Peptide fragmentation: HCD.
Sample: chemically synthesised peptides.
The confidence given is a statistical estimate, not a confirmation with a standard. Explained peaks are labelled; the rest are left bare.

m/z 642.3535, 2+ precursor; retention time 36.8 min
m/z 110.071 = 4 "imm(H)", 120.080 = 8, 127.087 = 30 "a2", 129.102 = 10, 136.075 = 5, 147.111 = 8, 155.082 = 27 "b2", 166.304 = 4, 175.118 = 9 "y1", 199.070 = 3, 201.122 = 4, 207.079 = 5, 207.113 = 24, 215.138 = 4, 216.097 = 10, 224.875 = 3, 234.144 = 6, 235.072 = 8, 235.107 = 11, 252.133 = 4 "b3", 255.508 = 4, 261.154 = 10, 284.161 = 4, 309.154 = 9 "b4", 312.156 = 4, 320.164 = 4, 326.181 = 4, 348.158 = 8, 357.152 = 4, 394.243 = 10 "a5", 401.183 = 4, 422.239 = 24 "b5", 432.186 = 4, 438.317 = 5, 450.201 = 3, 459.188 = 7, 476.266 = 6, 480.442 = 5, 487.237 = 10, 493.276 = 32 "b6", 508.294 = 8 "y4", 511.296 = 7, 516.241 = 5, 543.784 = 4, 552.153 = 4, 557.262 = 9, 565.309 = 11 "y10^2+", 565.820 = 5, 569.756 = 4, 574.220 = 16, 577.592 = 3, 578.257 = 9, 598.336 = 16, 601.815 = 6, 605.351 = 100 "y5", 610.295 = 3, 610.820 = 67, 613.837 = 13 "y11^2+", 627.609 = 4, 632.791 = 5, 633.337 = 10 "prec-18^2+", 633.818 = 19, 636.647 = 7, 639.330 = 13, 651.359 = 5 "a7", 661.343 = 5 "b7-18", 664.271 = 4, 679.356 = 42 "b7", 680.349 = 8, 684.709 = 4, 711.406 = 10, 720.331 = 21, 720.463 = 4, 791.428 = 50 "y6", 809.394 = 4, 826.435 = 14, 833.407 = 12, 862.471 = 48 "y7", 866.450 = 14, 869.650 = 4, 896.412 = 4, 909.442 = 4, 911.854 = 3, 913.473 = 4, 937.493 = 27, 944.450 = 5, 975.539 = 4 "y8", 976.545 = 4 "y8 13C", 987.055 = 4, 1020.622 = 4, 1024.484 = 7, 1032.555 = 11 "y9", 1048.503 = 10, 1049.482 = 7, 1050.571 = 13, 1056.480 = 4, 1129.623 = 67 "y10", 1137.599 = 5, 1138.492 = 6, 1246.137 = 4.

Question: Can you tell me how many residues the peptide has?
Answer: Length: 12 residues.

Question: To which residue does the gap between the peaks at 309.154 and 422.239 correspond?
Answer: The gap equals 113.085 and corresponds to leucine or isoleucine (L/I), which has a residue mass of 113.084.

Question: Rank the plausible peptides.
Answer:
1. GPPGLAWPPVHR [0.99]

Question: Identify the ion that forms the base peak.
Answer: For m/z 605.351, the assignment is y5: the last 5 residues (PPVHR), charge 1+.

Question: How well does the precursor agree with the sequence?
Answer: -0.8 ppm, based on a calculated m/z of 642.3540.

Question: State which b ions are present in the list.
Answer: b2, b3, b4, b5, b6 and b7.

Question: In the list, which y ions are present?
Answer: y1, y4, y5, y6, y7, y8, y9, y10 and y11.